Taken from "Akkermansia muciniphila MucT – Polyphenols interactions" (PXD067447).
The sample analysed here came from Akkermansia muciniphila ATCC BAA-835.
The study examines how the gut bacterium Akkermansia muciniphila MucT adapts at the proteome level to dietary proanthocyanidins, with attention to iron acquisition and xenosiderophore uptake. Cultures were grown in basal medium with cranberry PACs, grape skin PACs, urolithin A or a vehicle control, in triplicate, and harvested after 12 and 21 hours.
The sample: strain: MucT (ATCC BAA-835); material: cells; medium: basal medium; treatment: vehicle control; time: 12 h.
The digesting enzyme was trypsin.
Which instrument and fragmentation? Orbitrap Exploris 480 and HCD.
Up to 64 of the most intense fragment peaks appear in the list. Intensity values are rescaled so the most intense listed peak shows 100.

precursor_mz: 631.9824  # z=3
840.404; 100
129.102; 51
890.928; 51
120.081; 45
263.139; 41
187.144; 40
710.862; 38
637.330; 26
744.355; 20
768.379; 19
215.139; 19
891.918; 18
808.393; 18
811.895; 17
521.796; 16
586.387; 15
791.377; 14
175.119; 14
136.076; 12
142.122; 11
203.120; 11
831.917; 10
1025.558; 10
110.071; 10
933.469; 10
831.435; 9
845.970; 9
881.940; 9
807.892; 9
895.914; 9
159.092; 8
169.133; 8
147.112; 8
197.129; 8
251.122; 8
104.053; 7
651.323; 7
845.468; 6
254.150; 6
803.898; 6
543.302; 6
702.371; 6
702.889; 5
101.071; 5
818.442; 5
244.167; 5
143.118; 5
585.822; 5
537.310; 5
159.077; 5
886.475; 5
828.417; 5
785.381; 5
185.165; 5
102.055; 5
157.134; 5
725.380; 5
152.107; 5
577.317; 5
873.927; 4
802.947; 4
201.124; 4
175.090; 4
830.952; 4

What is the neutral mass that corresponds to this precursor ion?
Mass (neutral) 1892.925 Da, computed as (m/z − 1.00728) × 3.

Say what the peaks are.
175.119 y1 | 521.796 y9++ | 585.822 y10++ | 637.330 y11++ | 710.862 y12++ | 768.379 y13++ | 811.895 y14++ | 840.404 y15++ | 890.928 y16++ | 215.139 b2 | 1025.558 y9-NH3 | 577.317 y10-NH3++ | 197.129 b2-H2O | 254.150 b3-H2O | 187.144 a2 | 244.167 a3 | 159.077 int(TG) | 101.071 imm Q | 104.053 imm M | 120.081 imm F

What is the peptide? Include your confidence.
1. LTGSDFCQPMLDIAARR | secure, 99%

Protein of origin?
Demethylmenaquinone methyltransferase (menG, B2ULA5), residues 72 to 88.

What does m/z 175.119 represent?
The ion at m/z 175.119 is y1, corresponding to the last residue (R), charge 1+.